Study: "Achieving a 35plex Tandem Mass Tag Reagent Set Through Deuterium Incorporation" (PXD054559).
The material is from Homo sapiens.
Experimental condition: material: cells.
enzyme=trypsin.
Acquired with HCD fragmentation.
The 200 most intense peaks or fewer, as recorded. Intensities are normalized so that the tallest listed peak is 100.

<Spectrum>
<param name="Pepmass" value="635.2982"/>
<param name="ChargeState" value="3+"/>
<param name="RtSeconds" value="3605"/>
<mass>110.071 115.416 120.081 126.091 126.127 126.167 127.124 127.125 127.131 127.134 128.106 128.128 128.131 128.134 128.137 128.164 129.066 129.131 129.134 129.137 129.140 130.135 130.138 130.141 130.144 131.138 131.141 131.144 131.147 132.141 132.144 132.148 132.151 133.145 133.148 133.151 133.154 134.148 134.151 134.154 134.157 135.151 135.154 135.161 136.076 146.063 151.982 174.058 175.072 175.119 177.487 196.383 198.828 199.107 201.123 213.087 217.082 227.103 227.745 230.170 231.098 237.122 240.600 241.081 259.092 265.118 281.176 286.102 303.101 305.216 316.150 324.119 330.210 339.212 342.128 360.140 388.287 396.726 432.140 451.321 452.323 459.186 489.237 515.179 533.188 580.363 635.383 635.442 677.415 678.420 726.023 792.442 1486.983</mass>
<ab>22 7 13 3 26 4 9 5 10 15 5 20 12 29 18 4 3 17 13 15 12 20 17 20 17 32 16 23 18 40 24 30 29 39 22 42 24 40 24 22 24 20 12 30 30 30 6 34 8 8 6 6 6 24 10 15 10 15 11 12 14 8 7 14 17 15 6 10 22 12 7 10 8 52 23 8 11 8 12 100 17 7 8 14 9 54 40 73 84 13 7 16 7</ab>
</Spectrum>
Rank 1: (ac)-MEETYTDSLDPEK(tmtpro)
Estimated confidence: confident, 99%
Mods: acetylation on the N-terminus and a TMTpro tag on K13 | Molecular formula: C75[13C]7H127N15[15N]2O32S | Monoisotopic mass: 1902.8729 Da | Mass error: -0.1 ppm | Backbone bonds with an ion: 8 of 12 | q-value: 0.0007 | From protein: Gametocyte-specific factor 1 (GTSF1, Q8WW33) | Organism: Homo sapiens | Neutral mass: 1902.873 Da
Matched peaks: 451.32 (y1), 580.36 (y2), 677.42 (y3), 339.21 (y3^2), 792.44 (y4), 396.73 (y4^2), 174.06 (b1), 303.10 (b2), 432.14 (b3), 533.19 (b4), 515.18 (b4-H2O), 146.06 (a1), 199.11 (internal PE-CO), 201.12 (internal SL), 213.09 (internal DP), 217.08 (internal TD), 227.10 (internal PE), 231.10 (internal ET), 237.12 (internal TY-CO), 241.08 (internal EE-H2O), 259.09 (internal EE), 265.12 (internal TY), 316.15 (internal DSL), 324.12 (internal DPE-H2O), 342.13 (internal DPE), 360.14 (internal EET), 136.08 (Y immonium), 305.22 (tag ion), 126.13 (tag reporter), 127.12 (tag reporter), 127.13 (tag reporter), 127.13 (tag reporter), 127.13 (tag reporter), 128.13 (tag reporter), 128.13 (tag reporter), 128.13 (tag reporter), 128.14 (tag reporter), 129.13 (tag reporter), 129.13 (tag reporter), 129.14 (tag reporter), 129.14 (tag reporter), 130.14 (tag reporter), 130.14 (tag reporter), 130.14 (tag reporter), 130.14 (tag reporter), 131.14 (tag reporter), 131.14 (tag reporter), 131.14 (tag reporter), 131.15 (tag reporter), 132.14 (tag reporter), 132.14 (tag reporter), 132.15 (tag reporter), 132.15 (tag reporter), 133.15 (tag reporter), 133.15 (tag reporter), 133.15 (tag reporter), 133.15 (tag reporter), 134.15 (tag reporter), 134.15 (tag reporter), 134.15 (tag reporter), 134.16 (tag reporter), 135.15 (tag reporter), 135.15 (tag reporter), 135.16 (tag reporter), 452.32 (y1 iso1), 678.42 (y3 iso1)